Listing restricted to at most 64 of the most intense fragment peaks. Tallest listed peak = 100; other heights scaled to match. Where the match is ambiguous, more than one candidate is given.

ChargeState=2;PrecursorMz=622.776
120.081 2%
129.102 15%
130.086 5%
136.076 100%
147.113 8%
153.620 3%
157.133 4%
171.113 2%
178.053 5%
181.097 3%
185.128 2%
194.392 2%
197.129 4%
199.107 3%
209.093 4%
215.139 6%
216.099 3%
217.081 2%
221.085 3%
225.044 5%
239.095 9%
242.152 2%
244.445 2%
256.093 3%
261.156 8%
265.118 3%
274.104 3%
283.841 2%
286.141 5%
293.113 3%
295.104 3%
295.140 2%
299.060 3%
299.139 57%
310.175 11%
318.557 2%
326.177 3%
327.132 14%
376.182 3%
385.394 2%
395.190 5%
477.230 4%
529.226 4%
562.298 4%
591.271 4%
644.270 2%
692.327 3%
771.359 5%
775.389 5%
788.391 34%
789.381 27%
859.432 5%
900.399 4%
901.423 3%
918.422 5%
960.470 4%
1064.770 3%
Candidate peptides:
1. YYEPTNTDNK - 99%
PTMs: none; Molecular formula: C54H77N13O21; Theoretical neutral mass: 1243.5357 Da; Explained intensity: 65%; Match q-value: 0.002; Measured neutral mass: 1243.537 Da; Cleavage: one end was not made by the enzyme; Order taken from the database: none
Assignments: 129.102 y1-H2O | 130.086 y1-NH3 | 136.076 Y immonium | 147.113 y1 | 171.113 PT-CO internal | 181.097 PT-H2O internal | 199.107 PT internal | 216.099 TN internal | 217.081 TD internal | 261.156 y2 | 265.118 YE-CO internal | 293.113 YE internal | 299.139 a2 | 327.132 b2 | 376.182 y3 | 395.190 y7²⁺ | 477.230 y4 | 529.226 PTNTD internal | 591.271 y5 | 692.327 y6 | 771.359 y7-H2O | 789.381 y7 | 900.399 y8-H2O | 918.422 y8

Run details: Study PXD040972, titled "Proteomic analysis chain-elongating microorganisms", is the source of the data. Recorded for this sample: organism: Clostridium kluyveri-dominated enrichment culture; material: cell pellet; medium: mineral medium. Digestion protease: trypsin. Which instrument and fragmentation? Q Exactive and HCD.